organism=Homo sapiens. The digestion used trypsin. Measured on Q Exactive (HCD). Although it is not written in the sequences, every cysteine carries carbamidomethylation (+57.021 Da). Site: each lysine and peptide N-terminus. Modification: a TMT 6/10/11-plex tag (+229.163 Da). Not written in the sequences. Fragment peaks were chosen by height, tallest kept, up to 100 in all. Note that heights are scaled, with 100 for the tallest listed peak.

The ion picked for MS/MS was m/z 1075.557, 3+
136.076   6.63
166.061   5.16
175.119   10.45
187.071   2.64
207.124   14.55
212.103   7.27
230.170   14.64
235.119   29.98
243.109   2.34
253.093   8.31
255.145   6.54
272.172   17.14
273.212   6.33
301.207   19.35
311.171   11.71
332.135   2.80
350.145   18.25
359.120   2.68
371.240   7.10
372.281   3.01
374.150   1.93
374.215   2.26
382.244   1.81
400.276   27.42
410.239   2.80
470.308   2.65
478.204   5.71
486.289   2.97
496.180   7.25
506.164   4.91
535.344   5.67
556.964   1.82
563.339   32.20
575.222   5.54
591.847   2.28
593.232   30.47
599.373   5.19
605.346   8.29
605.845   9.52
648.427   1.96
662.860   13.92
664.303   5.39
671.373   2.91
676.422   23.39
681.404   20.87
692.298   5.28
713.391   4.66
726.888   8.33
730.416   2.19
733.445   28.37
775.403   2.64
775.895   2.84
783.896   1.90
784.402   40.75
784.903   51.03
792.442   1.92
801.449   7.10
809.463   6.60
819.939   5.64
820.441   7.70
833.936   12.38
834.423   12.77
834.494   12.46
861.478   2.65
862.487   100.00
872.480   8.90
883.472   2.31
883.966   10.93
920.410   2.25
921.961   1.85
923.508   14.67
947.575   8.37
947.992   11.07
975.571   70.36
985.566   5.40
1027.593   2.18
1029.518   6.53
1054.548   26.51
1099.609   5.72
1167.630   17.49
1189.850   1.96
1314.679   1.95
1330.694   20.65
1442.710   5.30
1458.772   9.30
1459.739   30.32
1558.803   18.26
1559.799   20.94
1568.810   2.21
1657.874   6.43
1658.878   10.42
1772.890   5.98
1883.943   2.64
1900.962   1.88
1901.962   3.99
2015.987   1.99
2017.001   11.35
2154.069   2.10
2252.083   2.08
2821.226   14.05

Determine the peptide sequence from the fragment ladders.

The uncharged mass of the precursor at m/z 1075.557 (3+) is 3223.649 Da.

y ladder (C-terminus first), start = water + proton (19.018):
y1 175.119: +156.101 = R
y2 272.172: +97.053 = P
y3 371.240: +99.068 = V
y4 470.308: +99.068 = V
y6 681.404: +211.096 = a mass that would fit N + P
y7 809.463: +128.059 = Q
y8 923.508: +114.045 = N
y9 1054.548: +131.040 = M
y10 1167.630: +113.082 = L/I
y11 1330.694: +163.064 = Y
y12 1459.739: +129.045 = E
y13 1558.803: +99.064 = V
y14 1657.874: +99.071 = V
y15 1772.890: +115.016 = D
y16 1900.962: +128.072 = Q
y17 2015.987: +115.025 = D
Beyond the last y ion, up to the whole peptide (MH+): 1208.67 = residues left unassigned

From a start of one proton (1.007), the b ions read from the N-terminal end:
b1 301.207: +300.200 = A with the terminal +229.16
b2 400.276: +99.069 = V
b3 563.339: +163.063 = Y
b4 676.422: +113.083 = L/I
b5 733.445: +57.023 = G
b6 862.487: +129.042 = E
b7 975.571: +113.084 = L/I

Joining the ladders at b 975.571 and y 2015.987: 234.11 = a mass that would fit A + Y, or F + S, or H + P

Putting the steps together: AVYLGEL<gap 234.11>DQDVVEYLMNQ<gap 211.096>VVPR. This is not a full sequence. Mass does not tell L from I, so L stands for either.

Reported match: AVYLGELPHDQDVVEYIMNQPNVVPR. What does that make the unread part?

Gap 234.11 -> PH (234.112)
Gap 211.096 -> PN (211.096)
Total: 3223.654 Da calculated, 3223.649 Da from the precursor.

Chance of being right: 0.99
Assignments: immonium Y = 136.076 | y1 = 175.119 | GE internal = 187.071 | PH-CO internal = 207.124 | PN internal = 212.103 | whole tag = 230.170 | PH internal = 235.119 | NQ internal = 243.109 | HD internal = 253.093 | y2-NH3 = 255.145 | y2 = 272.172 | a1 = 273.212 | b1 = 301.207 | PNV internal = 311.171 | PHD internal = 350.145 | DQD internal = 359.120 | y3 = 371.240 | a2 = 372.281 | MNQ internal = 374.150 | b2 = 400.276 | PNVV internal = 410.239 | y4 = 470.308 | PHDQ internal = 478.204 | HDQD internal = 496.180 | a3 = 535.344 | b3 = 563.339 | PHDQD internal = 593.232 | b9++ = 605.346 | b9++ isotope = 605.845 | a4 = 648.427 | b10++ = 662.860 | b4 = 676.422 | y6 = 681.404 | PHDQDV internal = 692.298 | b11++ = 726.888 | b5 = 733.445 | b12-H2O++ = 775.403 | b12-NH3++ = 775.895 | b12++ = 784.402 | b12++ isotope = 784.903 | y7-NH3 = 792.442 | y7 = 809.463 | y14-H2O++ = 820.441 | b13++ = 833.936 | a6 = 834.494 | b6 = 862.487 | b14++ = 883.472 | y8 = 923.508 | a7 = 947.575 | b15++ = 947.992 | b7 = 975.571 | b16++ = 1029.518 | y9 = 1054.548 | y10 = 1167.630 | y11 = 1330.694 | y12-NH3 = 1442.710 | y12 = 1459.739 | y13 = 1558.803 | y13 isotope = 1559.799 | y14 = 1657.874 | y14 isotope = 1658.878 | y15 = 1772.890 | y16-NH3 = 1883.943 | y16 = 1900.962 | y16 isotope = 1901.962 | y17 = 2015.987